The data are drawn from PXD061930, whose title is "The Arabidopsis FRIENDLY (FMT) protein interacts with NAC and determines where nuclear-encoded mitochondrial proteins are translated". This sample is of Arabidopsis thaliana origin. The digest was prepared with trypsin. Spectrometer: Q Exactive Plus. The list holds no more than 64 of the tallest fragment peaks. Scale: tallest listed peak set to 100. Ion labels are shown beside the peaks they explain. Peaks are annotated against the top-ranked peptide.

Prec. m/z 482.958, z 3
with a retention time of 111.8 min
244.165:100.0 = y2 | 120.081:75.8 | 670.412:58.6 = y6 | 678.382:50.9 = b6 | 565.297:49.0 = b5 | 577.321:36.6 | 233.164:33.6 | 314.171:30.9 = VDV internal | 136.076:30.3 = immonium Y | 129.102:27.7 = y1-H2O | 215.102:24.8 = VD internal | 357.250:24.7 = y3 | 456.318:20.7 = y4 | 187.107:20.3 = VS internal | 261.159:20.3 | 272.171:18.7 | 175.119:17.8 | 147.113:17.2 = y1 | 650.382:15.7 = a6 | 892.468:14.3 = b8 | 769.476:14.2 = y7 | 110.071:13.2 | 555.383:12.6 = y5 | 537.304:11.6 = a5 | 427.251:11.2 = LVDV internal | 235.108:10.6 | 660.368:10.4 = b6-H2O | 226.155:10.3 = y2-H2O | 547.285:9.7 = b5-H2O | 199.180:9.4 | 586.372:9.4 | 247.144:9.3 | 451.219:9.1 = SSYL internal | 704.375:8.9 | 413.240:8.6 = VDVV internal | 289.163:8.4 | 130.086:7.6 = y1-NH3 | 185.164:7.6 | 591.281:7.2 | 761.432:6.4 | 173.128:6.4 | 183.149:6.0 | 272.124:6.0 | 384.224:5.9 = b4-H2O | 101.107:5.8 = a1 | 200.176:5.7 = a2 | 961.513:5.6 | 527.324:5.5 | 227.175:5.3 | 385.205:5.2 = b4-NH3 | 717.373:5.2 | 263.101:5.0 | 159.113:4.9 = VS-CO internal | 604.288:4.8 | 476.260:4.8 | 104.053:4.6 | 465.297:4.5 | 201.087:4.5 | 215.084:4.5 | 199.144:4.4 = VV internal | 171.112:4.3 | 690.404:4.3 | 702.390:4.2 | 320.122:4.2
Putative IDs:
  KVSSYLVDVVLPK 0.99
PTMs: none | Molecular formula: C68H115N15O19 | Intensity explained: 62% | Bond coverage: 8 of 12 | Observed mass: 1445.852 Da | Residues the ladder does not order: K1-Y5